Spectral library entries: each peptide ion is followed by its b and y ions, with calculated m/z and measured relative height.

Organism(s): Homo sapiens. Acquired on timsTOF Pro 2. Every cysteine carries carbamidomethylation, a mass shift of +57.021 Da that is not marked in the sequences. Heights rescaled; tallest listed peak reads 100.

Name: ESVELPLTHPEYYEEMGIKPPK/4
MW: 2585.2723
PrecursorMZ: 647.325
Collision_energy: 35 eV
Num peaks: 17
244.166 13 y2
341.218 100 y3
385.733 28 y7^2+
445.193 18 b4
469.313 19 y4
639.419 9 y6
770.459 22 y7
790.887 24 y13^2+
899.502 22 y8
909.940 21 y15^2+
966.482 17 y16^2+
1015.009 38 y17^2+
1028.544 14 y9
1071.551 42 y18^2+
1191.608 23 y10
1232.616 23 b11
1580.766 11 y13

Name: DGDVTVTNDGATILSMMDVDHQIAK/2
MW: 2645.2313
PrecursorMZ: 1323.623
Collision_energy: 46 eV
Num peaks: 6
459.293 76 y4
587.267 100 b6
711.378 89 y6
810.447 88 y7
917.385 76 b9
1187.555 53 y10

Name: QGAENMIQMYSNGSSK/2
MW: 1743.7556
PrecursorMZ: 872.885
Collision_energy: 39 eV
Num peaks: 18
257.124 100 b3
378.198 90 y4
386.167 78 b4
500.210 60 b5
579.273 94 y6
631.250 66 b6
742.337 36 y7
744.334 59 b7
872.393 79 b8
873.377 62 y8
1001.436 87 y9
1003.434 85 b9
1114.520 38 y10
1166.497 52 b10
1245.560 48 y11
1253.529 23 b11
1359.603 49 y12
1367.572 41 b12

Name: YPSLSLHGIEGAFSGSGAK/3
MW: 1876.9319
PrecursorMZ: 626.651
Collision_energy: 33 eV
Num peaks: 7
609.299 91 y13^2+
653.325 37 y7
665.841 97 y14^2+
781.384 77 y9
809.415 100 y17^2+
857.942 85 y18^2+
1080.532 28 y12

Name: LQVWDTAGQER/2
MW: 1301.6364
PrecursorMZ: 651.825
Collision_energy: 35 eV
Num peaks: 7
242.150 58 b2
341.218 27 b3
527.298 37 b4
661.326 100 y6
776.353 73 y7
962.433 44 y8
1061.501 29 y9

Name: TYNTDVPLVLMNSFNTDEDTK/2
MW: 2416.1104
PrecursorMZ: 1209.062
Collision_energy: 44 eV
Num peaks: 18
363.187 44 y3
379.161 34 b3
480.209 57 b4
492.230 51 y4
595.236 75 b5
607.257 41 y5
694.304 100 b6
708.305 33 y6
822.348 11 y7
904.441 11 b8
969.416 30 y8
1003.509 45 b9
1056.448 5 y9
1116.594 23 b10
1170.491 26 y10
1247.634 41 b11
1301.531 18 y11
1414.615 12 y12

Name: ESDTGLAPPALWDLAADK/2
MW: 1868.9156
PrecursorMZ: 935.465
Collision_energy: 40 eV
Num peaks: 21
262.140 24 y2
332.109 29 b3
333.177 29 y3
404.214 14 y4
433.157 14 b4
490.178 27 b5
517.298 30 y5
603.262 42 b6
632.325 19 y6
674.299 100 b7
771.352 10 b8
818.404 21 y7
931.488 12 y8
1002.525 28 y9
1052.526 11 b11
1099.578 18 y10
1196.631 83 y11
1238.605 17 b12
1267.668 35 y12
1380.752 12 y13
1437.774 21 y14

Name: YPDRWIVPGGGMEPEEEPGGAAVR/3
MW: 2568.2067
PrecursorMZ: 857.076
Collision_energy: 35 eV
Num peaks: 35
265.656 13 y6^2+
274.187 19 y2
314.182 16 y7^2+
345.224 12 y3
473.283 16 y5
514.272 28 b8^2+
530.305 9 y6
532.251 9 b4
556.273 100 y11^2+
571.293 29 b10^2+
620.794 24 y12^2+
627.357 37 y7
665.324 17 b12^2+
729.845 22 b13^2+
743.336 17 y15^2+
756.400 14 y8
820.373 45 y17^2+
831.415 22 b6
842.893 28 b15^2+
869.907 13 y18^2+
885.442 9 y9
907.414 18 b16^2+
926.449 18 y19^2+
930.483 25 b7
1014.485 16 y10
1048.973 6 b19^2+
1111.538 21 y11
1113.002 12 b21^2+
1141.579 10 b10
1155.053 7 y22^2+
1198.055 18 b23^2+
1198.600 9 b11
1329.641 3 b12
1458.683 22 b13
1542.685 10 y16

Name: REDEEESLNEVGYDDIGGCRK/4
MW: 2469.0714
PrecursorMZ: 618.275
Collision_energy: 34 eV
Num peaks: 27
289.147 79 y5^2+
401.178 58 b3
403.203 77 y7^2+
460.716 56 y8^2+
520.266 34 y4
530.221 100 b4
542.248 75 y9^2+
570.759 37 y10^2+
577.287 86 y5
616.257 70 b10^2+
620.293 65 y11^2+
659.263 81 b5
690.372 48 y6
694.302 58 b12^2+
741.836 74 y13^2+
788.306 58 b6
805.398 44 y7
875.338 40 b7
920.425 62 y8
988.422 55 b8
1035.458 7 y18^2+
1083.489 26 y9
1102.465 15 b9
1140.510 40 y10
1231.507 7 b10
1239.579 16 y11
1368.621 7 y12